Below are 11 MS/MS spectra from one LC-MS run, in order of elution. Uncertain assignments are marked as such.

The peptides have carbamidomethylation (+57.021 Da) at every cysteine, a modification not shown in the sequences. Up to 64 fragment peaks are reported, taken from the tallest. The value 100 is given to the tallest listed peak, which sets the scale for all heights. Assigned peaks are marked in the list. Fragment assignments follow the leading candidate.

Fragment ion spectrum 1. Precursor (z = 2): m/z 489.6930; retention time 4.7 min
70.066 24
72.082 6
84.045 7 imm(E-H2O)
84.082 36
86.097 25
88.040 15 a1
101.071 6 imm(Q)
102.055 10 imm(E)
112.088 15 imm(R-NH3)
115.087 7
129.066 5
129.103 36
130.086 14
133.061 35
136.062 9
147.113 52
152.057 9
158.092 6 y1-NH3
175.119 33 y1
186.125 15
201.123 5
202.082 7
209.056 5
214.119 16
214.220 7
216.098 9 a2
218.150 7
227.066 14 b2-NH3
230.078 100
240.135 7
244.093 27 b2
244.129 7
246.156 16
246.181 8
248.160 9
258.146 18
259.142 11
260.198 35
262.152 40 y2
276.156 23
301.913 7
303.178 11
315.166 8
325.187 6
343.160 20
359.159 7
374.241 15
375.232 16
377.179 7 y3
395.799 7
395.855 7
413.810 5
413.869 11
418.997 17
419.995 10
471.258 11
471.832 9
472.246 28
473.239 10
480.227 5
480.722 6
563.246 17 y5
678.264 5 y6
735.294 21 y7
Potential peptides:
1) DQGDGEDSR | very likely
Molecular formula: C35H55N13O20 | Calculated monoisotopic mass: 977.3686 Da | Source protein: Rho GTPase-activating protein 30 (ARHGAP30, Q7Z6I6) | Position in protein: 813-821

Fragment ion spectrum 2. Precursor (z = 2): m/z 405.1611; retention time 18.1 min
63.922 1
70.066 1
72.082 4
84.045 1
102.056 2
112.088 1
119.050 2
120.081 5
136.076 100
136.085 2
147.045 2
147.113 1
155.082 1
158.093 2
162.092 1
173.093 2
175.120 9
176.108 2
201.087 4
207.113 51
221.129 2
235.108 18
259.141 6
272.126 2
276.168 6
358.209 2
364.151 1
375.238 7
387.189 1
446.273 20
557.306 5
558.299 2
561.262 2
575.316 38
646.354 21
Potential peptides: no peptide assigned

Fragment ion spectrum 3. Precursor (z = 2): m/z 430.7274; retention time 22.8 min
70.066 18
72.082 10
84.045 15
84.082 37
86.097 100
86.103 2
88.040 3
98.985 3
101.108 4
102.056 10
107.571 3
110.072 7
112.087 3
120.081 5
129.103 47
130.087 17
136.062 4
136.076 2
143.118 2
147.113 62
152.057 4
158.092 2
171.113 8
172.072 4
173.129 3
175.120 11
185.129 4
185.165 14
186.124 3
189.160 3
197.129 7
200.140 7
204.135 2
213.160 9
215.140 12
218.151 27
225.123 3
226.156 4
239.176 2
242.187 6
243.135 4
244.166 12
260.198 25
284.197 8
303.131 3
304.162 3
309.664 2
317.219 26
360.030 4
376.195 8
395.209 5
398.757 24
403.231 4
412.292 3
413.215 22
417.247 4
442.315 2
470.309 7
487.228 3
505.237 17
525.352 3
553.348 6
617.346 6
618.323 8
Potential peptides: no confident match

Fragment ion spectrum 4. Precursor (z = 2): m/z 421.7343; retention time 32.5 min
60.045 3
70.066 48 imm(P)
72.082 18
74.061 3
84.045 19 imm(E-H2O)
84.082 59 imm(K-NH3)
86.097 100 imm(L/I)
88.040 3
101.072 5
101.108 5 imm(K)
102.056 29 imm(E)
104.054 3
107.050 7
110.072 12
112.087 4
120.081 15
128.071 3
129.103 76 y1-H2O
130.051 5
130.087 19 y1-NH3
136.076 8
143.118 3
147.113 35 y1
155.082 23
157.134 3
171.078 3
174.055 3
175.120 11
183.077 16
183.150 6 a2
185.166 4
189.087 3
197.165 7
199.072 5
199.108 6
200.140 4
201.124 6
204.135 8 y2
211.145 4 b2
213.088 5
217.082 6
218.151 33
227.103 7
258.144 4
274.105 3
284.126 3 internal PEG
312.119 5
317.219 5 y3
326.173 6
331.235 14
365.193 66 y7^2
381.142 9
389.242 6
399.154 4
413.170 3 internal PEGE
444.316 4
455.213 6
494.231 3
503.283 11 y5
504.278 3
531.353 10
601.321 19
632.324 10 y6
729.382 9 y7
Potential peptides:
1) LPEGELGK | very likely
Molecular formula: C37H63N9O13 | Calculated monoisotopic mass: 841.4545 Da | Source protein: Eukaryotic translation initiation factor 5A-2 (EIF5A2, Q9GZV4) | Position in protein: 114-121

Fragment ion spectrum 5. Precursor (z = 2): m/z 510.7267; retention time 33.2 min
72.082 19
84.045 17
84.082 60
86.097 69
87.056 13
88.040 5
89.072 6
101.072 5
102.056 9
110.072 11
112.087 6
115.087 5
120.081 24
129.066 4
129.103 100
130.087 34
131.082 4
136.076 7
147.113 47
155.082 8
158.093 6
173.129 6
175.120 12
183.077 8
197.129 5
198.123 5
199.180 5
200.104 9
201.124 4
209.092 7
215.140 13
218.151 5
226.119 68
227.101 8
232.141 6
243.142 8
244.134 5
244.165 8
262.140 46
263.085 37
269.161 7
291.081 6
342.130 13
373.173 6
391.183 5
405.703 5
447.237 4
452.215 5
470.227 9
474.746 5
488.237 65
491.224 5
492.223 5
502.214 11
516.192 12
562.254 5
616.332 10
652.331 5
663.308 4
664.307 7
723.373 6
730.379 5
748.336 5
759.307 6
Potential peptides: none found

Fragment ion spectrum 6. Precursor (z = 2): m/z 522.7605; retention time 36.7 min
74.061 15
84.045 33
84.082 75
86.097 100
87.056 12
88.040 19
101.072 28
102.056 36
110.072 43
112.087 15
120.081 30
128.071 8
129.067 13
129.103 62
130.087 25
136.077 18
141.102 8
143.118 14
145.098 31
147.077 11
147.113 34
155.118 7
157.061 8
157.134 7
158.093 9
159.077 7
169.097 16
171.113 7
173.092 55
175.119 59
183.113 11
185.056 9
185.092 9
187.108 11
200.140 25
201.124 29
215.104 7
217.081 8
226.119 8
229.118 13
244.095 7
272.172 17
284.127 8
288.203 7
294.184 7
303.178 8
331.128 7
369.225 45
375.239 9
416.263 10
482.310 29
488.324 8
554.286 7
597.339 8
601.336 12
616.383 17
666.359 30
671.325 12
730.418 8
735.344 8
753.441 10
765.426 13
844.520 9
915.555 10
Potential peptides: unidentified

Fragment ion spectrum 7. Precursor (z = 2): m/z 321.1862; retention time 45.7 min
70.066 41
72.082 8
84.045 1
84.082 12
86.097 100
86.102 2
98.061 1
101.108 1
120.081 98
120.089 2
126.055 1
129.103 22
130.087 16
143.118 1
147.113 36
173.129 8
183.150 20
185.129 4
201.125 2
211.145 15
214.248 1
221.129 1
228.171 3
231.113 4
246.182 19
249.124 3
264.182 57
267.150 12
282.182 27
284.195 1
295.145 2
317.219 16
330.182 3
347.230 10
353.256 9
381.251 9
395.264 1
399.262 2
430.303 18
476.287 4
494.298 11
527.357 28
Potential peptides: no reliable match

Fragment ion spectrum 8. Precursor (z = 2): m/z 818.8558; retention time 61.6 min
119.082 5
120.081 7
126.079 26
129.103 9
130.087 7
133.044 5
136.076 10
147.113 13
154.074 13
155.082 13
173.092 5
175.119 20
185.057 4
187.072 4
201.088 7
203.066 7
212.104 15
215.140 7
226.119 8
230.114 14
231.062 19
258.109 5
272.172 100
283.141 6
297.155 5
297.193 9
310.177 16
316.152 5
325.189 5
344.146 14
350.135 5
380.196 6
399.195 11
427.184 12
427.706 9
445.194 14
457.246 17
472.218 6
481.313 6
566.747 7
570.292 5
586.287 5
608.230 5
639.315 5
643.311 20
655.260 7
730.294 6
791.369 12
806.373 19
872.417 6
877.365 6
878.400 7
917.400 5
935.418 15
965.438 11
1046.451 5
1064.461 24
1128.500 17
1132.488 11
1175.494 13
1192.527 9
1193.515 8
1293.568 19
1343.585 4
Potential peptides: unknown

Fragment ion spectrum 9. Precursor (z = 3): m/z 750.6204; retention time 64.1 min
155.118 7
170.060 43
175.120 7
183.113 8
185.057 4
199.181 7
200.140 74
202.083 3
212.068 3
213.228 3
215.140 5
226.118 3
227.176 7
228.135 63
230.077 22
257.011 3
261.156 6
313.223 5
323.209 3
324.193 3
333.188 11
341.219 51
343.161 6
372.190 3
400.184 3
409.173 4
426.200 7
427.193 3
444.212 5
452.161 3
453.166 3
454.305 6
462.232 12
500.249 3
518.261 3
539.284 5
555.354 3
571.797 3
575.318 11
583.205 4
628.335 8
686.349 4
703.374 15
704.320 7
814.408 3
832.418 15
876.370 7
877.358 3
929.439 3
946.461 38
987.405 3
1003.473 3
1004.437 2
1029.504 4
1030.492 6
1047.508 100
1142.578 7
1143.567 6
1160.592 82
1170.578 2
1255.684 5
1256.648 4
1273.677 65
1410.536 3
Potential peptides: no peptide assigned
Part of the spectrum fits: NILLTNEQLESAR [z=2] - y1 175.120, b2 228.135, y3 333.188, b3 341.219, b4 454.305, y4 462.232, b5 555.354, y5 575.318, y6 703.374, y7 832.418, y8 946.461, y9 1047.508, y10 1160.592, y11 1273.677

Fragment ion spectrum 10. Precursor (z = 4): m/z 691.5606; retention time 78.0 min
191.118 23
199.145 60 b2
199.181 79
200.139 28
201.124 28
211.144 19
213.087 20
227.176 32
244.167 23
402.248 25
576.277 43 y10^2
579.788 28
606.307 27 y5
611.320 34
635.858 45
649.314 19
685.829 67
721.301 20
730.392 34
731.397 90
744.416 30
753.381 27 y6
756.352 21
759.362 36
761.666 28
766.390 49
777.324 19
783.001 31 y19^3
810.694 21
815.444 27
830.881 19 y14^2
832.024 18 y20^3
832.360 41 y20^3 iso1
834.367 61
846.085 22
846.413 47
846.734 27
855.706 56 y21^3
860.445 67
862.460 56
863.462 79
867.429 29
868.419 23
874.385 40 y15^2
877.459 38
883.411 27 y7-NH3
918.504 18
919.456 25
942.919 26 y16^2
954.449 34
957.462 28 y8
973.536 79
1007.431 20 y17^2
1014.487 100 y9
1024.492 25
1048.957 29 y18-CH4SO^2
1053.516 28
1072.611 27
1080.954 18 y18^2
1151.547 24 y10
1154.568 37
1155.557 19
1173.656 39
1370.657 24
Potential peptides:
1) VVAFWM[Oxidation]EHSHDQEHGGFFTCLGR | near certain
Molecular formula: C123H171N35O35S2 | Calculated monoisotopic mass: 2762.2118 Da | Source protein: N-acylglucosamine 2-epimerase (RENBP, P51606) | Position in protein: 32-54
Likely interfering peptide: LPTVLESELVQR [z=2] - b2 211.144, y3 402.248, y8 973.536, y9 1072.611, y10 1173.656

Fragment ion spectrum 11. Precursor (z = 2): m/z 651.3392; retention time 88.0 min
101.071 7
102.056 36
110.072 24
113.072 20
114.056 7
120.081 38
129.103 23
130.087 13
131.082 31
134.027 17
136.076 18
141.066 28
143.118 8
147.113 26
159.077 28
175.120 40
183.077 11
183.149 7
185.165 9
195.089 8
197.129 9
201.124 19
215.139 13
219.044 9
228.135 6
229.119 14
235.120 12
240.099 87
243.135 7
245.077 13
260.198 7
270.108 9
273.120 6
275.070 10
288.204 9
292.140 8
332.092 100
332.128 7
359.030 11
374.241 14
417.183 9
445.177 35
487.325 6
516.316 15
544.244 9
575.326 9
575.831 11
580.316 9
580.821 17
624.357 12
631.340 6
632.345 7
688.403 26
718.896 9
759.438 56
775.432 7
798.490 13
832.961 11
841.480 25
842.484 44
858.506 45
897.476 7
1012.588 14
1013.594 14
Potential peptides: unassigned

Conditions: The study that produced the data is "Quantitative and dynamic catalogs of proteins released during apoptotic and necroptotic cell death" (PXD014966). Species of origin: Homo sapiens. Experimental condition: time: 7 h; method: label-free. Peptides were produced with trypsin as the protease. Fragmentation = HCD.